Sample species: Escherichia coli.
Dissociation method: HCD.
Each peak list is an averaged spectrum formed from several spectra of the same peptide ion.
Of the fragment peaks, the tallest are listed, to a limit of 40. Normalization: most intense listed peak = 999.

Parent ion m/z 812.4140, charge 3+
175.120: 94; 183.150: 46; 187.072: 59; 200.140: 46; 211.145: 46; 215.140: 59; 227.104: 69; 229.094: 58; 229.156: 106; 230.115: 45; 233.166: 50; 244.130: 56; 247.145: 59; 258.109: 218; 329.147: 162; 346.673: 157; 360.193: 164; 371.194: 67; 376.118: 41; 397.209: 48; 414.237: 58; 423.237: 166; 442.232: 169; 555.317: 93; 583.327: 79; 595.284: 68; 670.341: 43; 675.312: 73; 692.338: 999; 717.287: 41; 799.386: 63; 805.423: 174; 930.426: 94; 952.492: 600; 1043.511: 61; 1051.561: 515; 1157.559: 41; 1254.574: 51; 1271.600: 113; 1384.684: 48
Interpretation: ADAALLDEMINNIVFIPGDFTR 99%
Formula: C109H171N27O34S | Explained intensity: 86% | Bond coverage: 18 of 21 | Order not shown by the fragments: A1-D2, G18-D19, F20-T21
What each peak is:
175.120: 94 = y1; 183.150: 46 = internal-IP-CO; 187.072: 59 = b2; 200.140: 46 = ?; 211.145: 46 = internal-IP; 215.140: 59 = ?; 227.104: 69 = ?; 229.094: 58 = internal-NN; 229.156: 106 = ?; 230.115: 45 = a3; 233.166: 50 = ?; 244.130: 56 = ?; 247.145: 59 = internal-VF; 258.109: 218 = b3; 329.147: 162 = b4; 346.673: 157 = y6++; 360.193: 164 = ?; 371.194: 67 = internal-DAAL; 376.118: 41 = internal-DEM; 397.209: 48 = ?; 414.237: 58 = a5; 423.237: 166 = y3; 442.232: 169 = b5; 555.317: 93 = b6; 583.327: 79 = ?; 595.284: 68 = y5; 670.341: 43 = b7; 675.312: 73 = y6-NH3; 692.338: 999 = y6; 717.287: 41 = ?; 799.386: 63 = b8; 805.423: 174 = y7; 930.426: 94 = b9; 952.492: 600 = y8; 1043.511: 61 = b10; 1051.561: 515 = y9; 1157.559: 41 = b11; 1254.574: 51 = b12-NH3; 1271.600: 113 = b12; 1384.684: 48 = b13